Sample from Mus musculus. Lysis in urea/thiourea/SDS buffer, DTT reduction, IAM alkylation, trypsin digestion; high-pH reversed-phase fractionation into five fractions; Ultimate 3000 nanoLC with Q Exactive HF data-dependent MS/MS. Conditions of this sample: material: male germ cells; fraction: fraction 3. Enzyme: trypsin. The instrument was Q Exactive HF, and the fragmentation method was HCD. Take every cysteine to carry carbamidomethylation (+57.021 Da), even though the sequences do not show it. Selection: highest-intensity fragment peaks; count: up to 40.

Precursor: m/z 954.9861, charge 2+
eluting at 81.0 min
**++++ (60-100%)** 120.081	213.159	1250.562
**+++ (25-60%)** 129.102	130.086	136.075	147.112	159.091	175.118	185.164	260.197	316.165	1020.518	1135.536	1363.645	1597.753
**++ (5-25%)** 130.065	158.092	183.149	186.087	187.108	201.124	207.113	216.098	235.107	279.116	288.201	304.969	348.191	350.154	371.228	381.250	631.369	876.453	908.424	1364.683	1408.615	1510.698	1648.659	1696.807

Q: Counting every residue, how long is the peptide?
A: Peptide length = 17 residues.

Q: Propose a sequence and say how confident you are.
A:
- IVVSFLDDGSNMTELIR | 0.99

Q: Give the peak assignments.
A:
- 213.159: b2
- 120.081: F immonium
- 1250.562: y11
- 185.164: a2
- 1020.518: y9
- 1363.645: y12
- 175.118: y1
- 1597.753: y14
- 1135.536: y10
- 1510.698: y13
- 235.107: int. SF
- 158.092: y1-NH3
- 381.250: b4-H2O
- 876.453: y7
- 207.113: int. SF-CO
- 288.201: y2
- 1696.807: y15
- 187.108: int. VS
- 631.369: y5
- 348.191: int. SFL

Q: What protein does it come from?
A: RNA-binding protein 45 (Rbm45, Q8BHN5), residues 317 to 333.

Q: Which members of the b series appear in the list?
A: b2.